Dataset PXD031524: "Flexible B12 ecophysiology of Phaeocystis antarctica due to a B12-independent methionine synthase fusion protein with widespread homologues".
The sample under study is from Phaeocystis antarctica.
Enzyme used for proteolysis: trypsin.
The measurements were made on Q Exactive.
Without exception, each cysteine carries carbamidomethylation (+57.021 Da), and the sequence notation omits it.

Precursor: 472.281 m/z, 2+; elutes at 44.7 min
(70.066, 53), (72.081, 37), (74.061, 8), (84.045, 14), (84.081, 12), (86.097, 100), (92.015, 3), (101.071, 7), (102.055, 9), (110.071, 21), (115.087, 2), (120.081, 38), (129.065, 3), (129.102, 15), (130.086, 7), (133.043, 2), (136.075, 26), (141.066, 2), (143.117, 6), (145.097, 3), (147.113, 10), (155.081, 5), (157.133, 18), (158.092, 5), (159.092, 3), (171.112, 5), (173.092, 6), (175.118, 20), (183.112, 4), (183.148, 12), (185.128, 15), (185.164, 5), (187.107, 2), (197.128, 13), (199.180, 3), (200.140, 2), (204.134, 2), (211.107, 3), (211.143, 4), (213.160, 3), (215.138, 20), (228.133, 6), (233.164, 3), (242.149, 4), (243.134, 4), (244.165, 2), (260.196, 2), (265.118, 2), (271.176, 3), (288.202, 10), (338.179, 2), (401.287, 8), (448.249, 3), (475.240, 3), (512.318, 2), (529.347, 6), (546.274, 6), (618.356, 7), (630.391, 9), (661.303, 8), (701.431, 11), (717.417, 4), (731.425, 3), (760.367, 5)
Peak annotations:
175.118	y1 +R
288.202	y2 +L
401.287	y3 +I
529.347	y4 +Q
630.391	y5 +T
701.431	y6 +A
243.134	b2 +EL
158.092	y1-NH3
271.176	y2-NH3
512.318	y4-NH3
102.055	a1
215.138	a2
74.061	imm(T)
84.045	imm(E-H2O)
86.097	imm(L/I)
101.071	imm(Q)
First choice: ELATQILR (confidence 0.99)
Molecular formula: C41H74N12O13; Theoretical neutral mass: 942.5498 Da; Explained intensity: 37%; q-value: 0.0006; Measured neutral mass: 942.547 Da; Order taken from the database: E1-L2